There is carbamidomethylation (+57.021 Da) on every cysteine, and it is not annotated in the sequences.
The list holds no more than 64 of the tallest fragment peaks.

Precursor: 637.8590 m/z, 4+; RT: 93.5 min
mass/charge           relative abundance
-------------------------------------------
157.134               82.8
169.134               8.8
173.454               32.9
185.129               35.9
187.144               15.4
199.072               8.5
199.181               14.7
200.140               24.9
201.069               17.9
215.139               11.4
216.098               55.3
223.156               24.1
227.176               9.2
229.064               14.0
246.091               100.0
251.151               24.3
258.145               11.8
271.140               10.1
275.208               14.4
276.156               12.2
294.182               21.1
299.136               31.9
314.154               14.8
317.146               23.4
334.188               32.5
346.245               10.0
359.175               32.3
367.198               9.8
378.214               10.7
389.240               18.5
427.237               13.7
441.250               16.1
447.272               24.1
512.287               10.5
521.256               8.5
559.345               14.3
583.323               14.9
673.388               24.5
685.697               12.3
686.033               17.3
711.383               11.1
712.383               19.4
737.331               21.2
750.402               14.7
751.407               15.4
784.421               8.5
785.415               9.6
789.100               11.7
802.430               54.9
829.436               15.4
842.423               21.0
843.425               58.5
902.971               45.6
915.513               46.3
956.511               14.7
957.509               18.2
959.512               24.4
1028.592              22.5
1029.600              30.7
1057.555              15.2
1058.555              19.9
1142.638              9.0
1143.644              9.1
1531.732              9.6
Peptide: AIIPVHIFGTPANMDRINEIAKK 90%
Molecular formula: C115H190N32O31S
Calculated monoisotopic mass: 2547.3995 Da
Precursor mass error: +2.9 ppm
Explained intensity: 19%
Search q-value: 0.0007
From protein: DegT/DnrJ/EryC1/StrS aminotransferase family protein (degT, D5RFH1)
Location: 134-156
Taxon: Fusobacterium nucleatum
Observed mass: 2547.407 Da
Fragment assignments:
157.134	a2
185.129	b2
275.208	y2
346.245	y3
685.697	y18^3
686.033	y18^3 iso1
750.402	y13^2
829.436	y15^2
902.971	y16^2
959.512	y17^2
Probably mixed in: MNLLENGLLEK (2+, m/z 637.35): b2 246.091, y2 276.156, b3 359.175, y3 389.240, y5 559.345, y6 673.388, y7 802.430, y8 915.513, y9 1028.592, y10 1142.638

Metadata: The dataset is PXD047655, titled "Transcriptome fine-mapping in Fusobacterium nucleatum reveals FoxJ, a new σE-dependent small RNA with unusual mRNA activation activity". Source species: Fusobacterium nucleatum subsp. nucleatum ATCC 23726. The sample: strain: ATCC 23726; material: cells; genome: NZ_CP028109.1. Cleaved with trypsin. Instrument: Orbitrap Fusion (fragmentation by HCD).